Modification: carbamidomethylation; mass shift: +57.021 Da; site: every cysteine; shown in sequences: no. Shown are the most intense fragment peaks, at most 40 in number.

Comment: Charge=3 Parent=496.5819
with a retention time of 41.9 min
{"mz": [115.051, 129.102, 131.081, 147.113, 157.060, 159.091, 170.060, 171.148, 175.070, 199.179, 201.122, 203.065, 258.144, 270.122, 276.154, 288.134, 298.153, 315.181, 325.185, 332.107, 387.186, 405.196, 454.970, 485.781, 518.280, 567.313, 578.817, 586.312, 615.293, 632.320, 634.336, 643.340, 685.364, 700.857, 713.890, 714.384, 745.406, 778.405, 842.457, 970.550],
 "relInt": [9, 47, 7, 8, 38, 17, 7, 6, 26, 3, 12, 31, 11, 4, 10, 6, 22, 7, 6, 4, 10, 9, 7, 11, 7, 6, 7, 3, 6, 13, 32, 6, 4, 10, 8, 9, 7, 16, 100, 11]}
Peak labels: y1-H2O = 129.102, y1 = 147.113, imm. W = 159.091, a2 = 175.070, b2 = 203.065, y2-H2O = 258.144, y2 = 276.154, int WK = 315.181, int PLN = 325.185, b3 = 332.107, y3-H2O = 387.186, y3 = 405.196, y8++ = 485.781, y4 = 518.280, int PLNLE = 567.313, y9++ = 578.817, y5-NH3 = 615.293, y5 = 632.320, y10-H2O++ = 634.336, y10++ = 643.340, y11++ = 700.857, y6 = 745.406, y7 = 842.457, y8 = 970.550
Interpretation: SDQ(deam)WKPLNLEEK (0.99)
Chemical formula: C66H102N16O23; Monoisotopic mass: 1486.7304 Da; Cleavages seen: 11 of 11; From protein: Eukaryotic translation initiation factor 4 gamma 1 (EIF4G1, Q04637); Position in protein: 598-609; Species: Homo sapiens; Residues whose order the peaks leave open: none

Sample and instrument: The material is from Homo sapiens. Proteins were proteolysed with trypsin. How were the ions fragmented? By HCD.